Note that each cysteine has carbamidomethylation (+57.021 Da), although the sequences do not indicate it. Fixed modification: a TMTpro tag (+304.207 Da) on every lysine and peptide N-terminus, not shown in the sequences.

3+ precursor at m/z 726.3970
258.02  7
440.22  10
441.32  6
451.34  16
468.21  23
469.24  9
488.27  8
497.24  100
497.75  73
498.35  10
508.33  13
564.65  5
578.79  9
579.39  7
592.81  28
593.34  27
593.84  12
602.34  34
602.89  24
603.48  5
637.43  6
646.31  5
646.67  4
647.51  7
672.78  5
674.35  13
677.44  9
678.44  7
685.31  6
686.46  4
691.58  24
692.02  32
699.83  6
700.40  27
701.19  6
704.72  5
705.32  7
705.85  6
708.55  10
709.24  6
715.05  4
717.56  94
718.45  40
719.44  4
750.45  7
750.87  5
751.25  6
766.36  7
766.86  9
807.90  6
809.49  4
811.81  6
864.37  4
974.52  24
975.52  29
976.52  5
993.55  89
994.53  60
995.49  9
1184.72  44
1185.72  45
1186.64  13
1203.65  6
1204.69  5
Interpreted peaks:
451.34 y1 +K
508.33 y2 +G
637.43 y3 +E
809.49 y5 +GD
993.55 y7 +PS
497.24 y7^2
1203.65 y9 +PI
602.34 y9^2
766.86 y12^2 +APC
646.31 b3 +DLL
717.56 b4 +A
974.52 b6 +PC
1184.72 b8 +PI
592.81 b8^2
975.52 y7-18
700.40 b4-17
718.45 b4 iso1
994.53 y7 iso1
1204.69 y9 iso1
Match: DLLAPCPIPSGDEGK (0.99)
Modifications: only the fixed ones; Chemical formula: C83[13C]14H159N19[15N]4O30S; Precursor error: -0.2 ppm; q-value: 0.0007; Organism: Streptomyces formicae

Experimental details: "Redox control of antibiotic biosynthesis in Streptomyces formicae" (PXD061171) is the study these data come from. The sample under study is from Streptomyces formicae. Sample details: material: whole-cell biomass; medium: SFM agar; time: 5 days growth. Protein cleavage by trypsin. Recorded with CID fragmentation (instrument: Orbitrap Eclipse). The fragment scans are low resolution (about ±0.5 m/z).